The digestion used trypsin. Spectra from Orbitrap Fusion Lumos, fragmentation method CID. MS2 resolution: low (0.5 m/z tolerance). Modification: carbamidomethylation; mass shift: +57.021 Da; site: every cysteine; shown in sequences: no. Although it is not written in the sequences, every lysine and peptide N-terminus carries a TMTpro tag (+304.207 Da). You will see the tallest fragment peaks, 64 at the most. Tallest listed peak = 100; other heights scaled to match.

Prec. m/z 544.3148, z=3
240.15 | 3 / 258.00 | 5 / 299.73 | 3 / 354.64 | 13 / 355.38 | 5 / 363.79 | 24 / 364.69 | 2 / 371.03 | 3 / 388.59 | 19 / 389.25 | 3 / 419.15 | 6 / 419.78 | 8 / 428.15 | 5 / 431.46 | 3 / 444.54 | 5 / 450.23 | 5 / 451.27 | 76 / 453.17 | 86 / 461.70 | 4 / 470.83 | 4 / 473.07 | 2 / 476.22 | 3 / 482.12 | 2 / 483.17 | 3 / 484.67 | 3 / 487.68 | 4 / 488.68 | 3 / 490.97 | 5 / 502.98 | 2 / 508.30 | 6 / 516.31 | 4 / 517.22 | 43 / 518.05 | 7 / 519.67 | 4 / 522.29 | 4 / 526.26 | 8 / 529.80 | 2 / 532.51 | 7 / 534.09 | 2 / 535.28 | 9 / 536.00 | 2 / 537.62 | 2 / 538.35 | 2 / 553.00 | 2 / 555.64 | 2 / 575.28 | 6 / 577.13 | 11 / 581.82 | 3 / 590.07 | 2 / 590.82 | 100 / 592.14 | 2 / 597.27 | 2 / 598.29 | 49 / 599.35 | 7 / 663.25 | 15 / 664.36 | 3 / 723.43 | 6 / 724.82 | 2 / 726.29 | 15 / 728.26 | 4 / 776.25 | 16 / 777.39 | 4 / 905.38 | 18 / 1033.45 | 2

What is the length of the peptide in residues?
A total of 8 residues.

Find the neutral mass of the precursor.
1629.923 Da, calculated as (m/z − 1.00728) × 3.

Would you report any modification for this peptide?
No reportable modification.

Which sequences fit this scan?
MMPQLQFK
Confidence: confident, 98%
Runners-up: none

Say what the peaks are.
590.82 -> b7^2; 453.17 -> b5^2; 451.27 -> y1; 598.29 -> y2; 517.22 -> b6^2; 363.79 -> y3^2; 905.38 -> b5; 726.29 -> y3; 599.35 -> y2 M+1; 1033.45 -> b6

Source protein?
Proline-serine-threonine phosphatase-interacting protein 1 (PSTPIP1, O43586), residues 1 to 8.

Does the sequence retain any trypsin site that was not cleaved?
None were missed.

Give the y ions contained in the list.
y1, y2 and y3.